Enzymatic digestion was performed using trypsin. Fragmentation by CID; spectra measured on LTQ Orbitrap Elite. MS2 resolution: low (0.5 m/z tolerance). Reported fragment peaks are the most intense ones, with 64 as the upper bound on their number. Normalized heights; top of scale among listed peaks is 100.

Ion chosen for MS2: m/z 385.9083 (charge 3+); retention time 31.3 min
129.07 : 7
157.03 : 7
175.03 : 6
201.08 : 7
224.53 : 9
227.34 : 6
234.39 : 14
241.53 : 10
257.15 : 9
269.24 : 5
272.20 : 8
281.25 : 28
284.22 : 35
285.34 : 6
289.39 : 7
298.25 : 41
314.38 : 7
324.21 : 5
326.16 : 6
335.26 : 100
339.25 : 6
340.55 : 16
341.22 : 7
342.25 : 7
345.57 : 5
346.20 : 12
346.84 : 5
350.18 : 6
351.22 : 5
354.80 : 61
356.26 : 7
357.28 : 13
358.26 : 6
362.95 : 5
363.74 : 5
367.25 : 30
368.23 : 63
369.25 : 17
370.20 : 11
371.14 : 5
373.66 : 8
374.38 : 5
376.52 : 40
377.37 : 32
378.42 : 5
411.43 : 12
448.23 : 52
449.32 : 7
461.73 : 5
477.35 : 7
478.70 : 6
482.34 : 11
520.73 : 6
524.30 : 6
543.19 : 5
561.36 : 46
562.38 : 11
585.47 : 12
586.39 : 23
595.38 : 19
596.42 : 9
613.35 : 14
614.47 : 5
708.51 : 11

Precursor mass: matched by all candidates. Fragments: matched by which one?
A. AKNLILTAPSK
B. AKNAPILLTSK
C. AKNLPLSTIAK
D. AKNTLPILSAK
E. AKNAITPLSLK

B (AKNAPILLTSK).

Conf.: 99%
Peak annotations: 335.26 is y3, 368.23 is b4-NH3, 354.80 is b7++, 448.23 is y4, 561.36 is y5, 298.25 is b6++, 367.25 is b4-H2O, 281.25 is y5++, 595.38 is b6, 369.25 is b4-NH3 isotope, 357.28 is a4, 411.43 is b8++, 708.51 is b7, 482.34 is b5, 562.38 is y5 isotope, 596.42 is b6 isotope, 449.32 is y4 isotope, 314.38 is b3